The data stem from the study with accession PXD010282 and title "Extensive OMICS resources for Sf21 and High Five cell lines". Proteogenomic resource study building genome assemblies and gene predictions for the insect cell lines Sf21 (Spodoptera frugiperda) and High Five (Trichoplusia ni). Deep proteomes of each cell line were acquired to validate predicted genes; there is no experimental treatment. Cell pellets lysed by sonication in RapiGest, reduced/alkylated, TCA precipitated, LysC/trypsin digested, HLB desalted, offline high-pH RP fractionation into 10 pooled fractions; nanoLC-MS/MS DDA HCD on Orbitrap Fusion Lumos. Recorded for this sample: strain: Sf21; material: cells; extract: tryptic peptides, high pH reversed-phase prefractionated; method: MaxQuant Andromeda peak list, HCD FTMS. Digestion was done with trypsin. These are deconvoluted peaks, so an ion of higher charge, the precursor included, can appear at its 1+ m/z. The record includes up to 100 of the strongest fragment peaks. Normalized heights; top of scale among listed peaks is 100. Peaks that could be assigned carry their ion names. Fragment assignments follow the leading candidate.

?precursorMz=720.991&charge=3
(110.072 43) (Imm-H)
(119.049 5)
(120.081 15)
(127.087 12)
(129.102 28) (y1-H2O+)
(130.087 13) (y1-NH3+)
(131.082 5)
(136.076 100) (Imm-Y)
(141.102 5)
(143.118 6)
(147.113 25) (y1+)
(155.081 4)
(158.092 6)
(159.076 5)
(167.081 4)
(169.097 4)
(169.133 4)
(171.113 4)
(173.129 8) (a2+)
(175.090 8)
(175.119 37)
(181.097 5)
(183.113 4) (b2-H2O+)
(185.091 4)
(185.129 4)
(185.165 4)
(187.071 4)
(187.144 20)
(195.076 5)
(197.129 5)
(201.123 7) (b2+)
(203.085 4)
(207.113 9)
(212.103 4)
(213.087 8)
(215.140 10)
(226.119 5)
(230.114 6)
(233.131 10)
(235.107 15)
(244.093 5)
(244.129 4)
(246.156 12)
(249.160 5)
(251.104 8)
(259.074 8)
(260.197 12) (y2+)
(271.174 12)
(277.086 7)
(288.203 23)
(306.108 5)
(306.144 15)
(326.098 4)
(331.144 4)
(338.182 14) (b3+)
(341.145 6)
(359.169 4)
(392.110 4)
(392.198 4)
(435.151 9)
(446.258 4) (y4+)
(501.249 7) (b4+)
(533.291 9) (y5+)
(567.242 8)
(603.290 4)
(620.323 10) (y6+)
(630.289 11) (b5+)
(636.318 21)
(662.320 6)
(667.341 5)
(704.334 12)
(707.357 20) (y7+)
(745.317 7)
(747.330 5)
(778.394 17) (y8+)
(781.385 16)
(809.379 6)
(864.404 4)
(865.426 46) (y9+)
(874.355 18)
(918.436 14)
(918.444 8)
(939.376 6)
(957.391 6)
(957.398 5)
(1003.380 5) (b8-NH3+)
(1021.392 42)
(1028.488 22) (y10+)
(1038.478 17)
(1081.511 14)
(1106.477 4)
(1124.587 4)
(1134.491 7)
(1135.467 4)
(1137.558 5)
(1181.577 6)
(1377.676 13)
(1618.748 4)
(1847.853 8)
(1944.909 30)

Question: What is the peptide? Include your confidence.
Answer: SLHYENEM(ox)LYSASSSGELK
Estimated confidence: 90%

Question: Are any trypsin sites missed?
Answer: No missed sites.